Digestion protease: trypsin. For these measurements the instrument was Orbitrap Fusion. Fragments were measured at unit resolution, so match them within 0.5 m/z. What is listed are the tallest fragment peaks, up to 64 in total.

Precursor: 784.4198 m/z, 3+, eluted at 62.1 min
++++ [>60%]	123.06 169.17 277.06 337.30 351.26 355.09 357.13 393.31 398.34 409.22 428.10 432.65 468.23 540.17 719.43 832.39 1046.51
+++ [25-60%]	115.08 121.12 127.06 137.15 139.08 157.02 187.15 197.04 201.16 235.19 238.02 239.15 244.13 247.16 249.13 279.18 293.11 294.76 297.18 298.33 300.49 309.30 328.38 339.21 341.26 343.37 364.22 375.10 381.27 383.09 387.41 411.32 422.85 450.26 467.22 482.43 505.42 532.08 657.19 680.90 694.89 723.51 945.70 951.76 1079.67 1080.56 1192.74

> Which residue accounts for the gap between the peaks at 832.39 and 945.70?
The gap equals 113.31 and corresponds to leucine or isoleucine (L/I), which has a residue mass of 113.08.

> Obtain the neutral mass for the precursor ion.
The neutral mass is 2350.238 Da, from (m/z − 1.00728) × 3.

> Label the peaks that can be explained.
ion	m/z
y9	1046.51
y7	832.39
y6	719.43
b9	1079.67
b10	1192.74
b9 isotope	1080.56
y2	244.13
b2	247.16
y8	945.70

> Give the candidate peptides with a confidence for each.
DMVQNHLLQILTILTMDQPK
Confidence: 0.98
Other contenders: -

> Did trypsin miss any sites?
None present.